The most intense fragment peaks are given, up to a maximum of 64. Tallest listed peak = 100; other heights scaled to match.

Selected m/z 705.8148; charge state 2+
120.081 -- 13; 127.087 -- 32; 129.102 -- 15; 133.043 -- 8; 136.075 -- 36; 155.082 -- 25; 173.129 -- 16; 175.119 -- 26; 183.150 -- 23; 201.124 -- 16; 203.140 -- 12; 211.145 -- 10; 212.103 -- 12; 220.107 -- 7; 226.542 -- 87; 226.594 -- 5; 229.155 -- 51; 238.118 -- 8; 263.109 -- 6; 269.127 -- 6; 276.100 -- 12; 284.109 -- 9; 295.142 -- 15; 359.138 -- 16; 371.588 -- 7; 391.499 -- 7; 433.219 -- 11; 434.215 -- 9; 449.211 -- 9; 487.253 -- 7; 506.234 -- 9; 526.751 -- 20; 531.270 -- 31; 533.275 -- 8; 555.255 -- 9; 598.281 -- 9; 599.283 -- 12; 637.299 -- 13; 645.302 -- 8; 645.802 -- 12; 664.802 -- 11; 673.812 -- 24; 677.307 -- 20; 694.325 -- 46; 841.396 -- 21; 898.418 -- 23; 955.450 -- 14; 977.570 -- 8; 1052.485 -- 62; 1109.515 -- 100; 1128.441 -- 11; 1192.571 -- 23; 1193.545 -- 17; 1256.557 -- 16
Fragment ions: 175.119 is y1 +R; 433.219 is y5; 637.299 is y7 +GF; 694.325 is y8 +G; 841.396 is y9 +F; 898.418 is y10 +G; 955.450 is y11 +G; 1052.485 is y12 +P; 526.751 is y12^2+; 1109.515 is y13 +G; 555.255 is y13^2+; 1256.557 is y14 +M[Oxidation]; 677.307 is y15^2+ +P; 155.082 is b2 +GP; 359.138 is b4 +M[Oxidation]G; 645.302 is y15-CH4SO^2+; 238.118 is b3-CH4SO; 284.109 is b3-H2O; 295.142 is b4-CH4SO; 506.234 is b7-CH4SO; 127.087 is a2; 673.812 is parent-CH4SO^2+; 212.103 is internal GPG; 269.127 is internal GPGG; 120.081 is imm. F; 645.802 is y15-CH4SO^2+ isotope
Top candidate: GPM[Oxidation]GPGGFGGFGGSGR
P(correct): 0.99
Not ruled out: n/a
Formula: C60H87N19O19S | Bonds covered: 11 of 15 | Protein's organism: Fervidobacterium changbaicum

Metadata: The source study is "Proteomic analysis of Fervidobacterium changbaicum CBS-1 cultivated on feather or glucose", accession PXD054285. Origin (species): Fervidobacterium changbaicum. Sample details: strain: CBS-1; genome: CP026721. Proteins were digested with trypsin. Instrument | Orbitrap Exploris 480.